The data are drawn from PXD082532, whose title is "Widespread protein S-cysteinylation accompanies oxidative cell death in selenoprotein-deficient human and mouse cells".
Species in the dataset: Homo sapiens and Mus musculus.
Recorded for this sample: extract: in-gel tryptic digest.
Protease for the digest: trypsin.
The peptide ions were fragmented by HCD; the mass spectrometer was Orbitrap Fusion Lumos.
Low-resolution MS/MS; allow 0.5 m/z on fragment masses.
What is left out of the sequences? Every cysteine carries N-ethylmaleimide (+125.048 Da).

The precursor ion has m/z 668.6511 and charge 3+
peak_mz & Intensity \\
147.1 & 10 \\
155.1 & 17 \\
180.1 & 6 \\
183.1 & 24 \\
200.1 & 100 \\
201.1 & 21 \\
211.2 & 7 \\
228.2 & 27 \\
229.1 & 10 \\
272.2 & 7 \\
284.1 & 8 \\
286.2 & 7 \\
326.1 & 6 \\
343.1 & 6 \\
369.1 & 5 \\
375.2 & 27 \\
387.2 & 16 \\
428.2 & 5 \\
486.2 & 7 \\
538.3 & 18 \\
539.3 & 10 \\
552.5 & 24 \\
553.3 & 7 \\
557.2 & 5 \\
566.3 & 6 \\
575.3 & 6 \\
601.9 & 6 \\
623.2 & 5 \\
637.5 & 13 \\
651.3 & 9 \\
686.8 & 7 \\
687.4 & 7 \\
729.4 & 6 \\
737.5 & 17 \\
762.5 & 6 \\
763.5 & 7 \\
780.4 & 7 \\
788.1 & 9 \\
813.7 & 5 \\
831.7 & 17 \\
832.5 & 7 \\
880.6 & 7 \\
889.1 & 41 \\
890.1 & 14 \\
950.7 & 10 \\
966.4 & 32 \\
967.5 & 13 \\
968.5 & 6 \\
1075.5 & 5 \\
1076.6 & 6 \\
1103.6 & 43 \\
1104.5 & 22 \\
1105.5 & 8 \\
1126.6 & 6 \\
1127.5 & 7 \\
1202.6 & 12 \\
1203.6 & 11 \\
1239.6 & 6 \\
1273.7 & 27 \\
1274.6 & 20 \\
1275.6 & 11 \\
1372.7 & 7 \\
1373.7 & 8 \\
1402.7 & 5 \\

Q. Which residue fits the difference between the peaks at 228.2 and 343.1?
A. A gap of 114.9 fits aspartate (D), residue mass 115.0.

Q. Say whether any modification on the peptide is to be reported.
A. No, none to report.

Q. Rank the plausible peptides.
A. NLDSTTVAVHGEEIYCK
Chance of being right: 99%

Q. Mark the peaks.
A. 147.1 -> y1; 375.2 -> y2; 538.3 -> y3; 651.3 -> y4; 780.4 -> y5; 966.4 -> y7; 1103.6 -> y8; 552.5 -> y8(2+); 1202.6 -> y9; 601.9 -> y9(2+); 1273.7 -> y10; 637.5 -> y10(2+); 1372.7 -> y11; 686.8 -> y11(2+); 737.5 -> y12(2+); 788.1 -> y13(2+); 831.7 -> y14(2+); 889.1 -> y15(2+); 228.2 -> b2; 343.1 -> b3; 762.5 -> y5-H2O; 211.2 -> b2-NH3; 200.1 -> a2; 967.5 -> y7 iso1; 1104.5 -> y8 iso1; 1203.6 -> y9 iso1; 1274.6 -> y10 iso1